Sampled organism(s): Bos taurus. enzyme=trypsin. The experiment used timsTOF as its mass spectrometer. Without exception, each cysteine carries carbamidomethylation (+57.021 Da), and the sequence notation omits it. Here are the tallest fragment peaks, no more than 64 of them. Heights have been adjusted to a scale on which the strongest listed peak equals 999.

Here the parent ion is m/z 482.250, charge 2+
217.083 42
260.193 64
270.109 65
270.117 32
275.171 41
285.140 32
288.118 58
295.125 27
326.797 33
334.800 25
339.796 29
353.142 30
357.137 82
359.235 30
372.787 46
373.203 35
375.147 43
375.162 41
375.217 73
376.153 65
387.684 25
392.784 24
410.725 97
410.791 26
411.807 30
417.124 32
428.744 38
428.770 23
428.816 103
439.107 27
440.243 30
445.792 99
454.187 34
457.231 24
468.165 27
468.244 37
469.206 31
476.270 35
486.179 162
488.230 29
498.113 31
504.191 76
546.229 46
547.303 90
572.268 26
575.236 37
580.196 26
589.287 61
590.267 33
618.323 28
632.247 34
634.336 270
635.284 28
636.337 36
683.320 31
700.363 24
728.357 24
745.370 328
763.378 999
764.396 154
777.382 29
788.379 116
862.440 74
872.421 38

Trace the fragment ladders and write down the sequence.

The precursor is at m/z 482.250, its charge is 2+, and its neutral mass is 962.485 Da.

y ions in order from the C-terminus, measured from water plus a proton (19.018):
y2 260.193: +241.175 = a gap (could be K + L/I, in either order)
y3 375.217: +115.024 = D
y4 476.270: +101.053 = T
y5 547.303: +71.033 = A
y6 634.336: +87.033 = S
y7 763.378: +129.042 = E
y8 862.440: +99.062 = V
Delta mass, final y ion to intact peptide (MH+): 101.05 = T

b ladder (N-terminus first), start = proton (1.007):
b ion 488.230: +487.223 = a stretch that the mass alone does not identify
b ion 589.287: +101.057 = T
Remainder from the last b ion to MH+ minus water: 356.20 = a stretch that the mass alone does not identify

What the steps support is TVESATD(241.175 Da); they leave the rest open.

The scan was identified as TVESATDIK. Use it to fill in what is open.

IK accounts for the 241.175 gap (calc. 241.179).
Peptide mass: 962.492 Da (calculated).

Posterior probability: 0.99
Fragment matches:
260.193 → y2
288.118 → internal-ESA
375.147 → internal-SATD
375.217 → y3
476.270 → y4
488.230 → b5
547.303 → y5
589.287 → b6
634.336 → y6
745.370 → y7-18
763.378 → y7
862.440 → y8